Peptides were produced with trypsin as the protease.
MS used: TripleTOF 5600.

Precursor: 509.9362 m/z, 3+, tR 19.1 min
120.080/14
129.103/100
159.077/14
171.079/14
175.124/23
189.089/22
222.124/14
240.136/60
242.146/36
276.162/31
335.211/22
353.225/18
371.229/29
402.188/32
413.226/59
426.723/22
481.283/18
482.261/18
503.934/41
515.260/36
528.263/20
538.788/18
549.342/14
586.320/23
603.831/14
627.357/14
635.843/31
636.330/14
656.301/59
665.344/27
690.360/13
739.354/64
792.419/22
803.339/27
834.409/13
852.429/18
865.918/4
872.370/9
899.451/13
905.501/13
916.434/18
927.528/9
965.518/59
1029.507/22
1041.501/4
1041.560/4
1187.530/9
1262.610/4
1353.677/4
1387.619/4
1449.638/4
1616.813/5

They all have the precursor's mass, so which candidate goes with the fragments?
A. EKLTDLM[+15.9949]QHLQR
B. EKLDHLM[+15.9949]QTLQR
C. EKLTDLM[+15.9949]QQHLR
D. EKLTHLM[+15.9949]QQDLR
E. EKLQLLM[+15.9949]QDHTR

Chosen: E (EKLQLLM[+15.9949]QDHTR). The matched b and y ions number 3 for A, 4 for B, 3 for C, 3 for D and 11 for E.

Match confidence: 0.99
Matched peaks:
240.136	b2-H2O+
413.226	y3+
965.518	y8-CH4SO+
656.301	y5+
503.934	p-H2O+++
515.260	y8++
276.162	y2+
635.843	y10++
371.229	b3+
803.339	y6+
1029.507	y8+
528.263	y4+
482.261	b4-NH3+
852.429	y7-CH4SO+
916.434	y7+
353.225	b3-H2O+
481.283	b4-H2O+
603.831	y10-CH4SO++
1353.677	b11+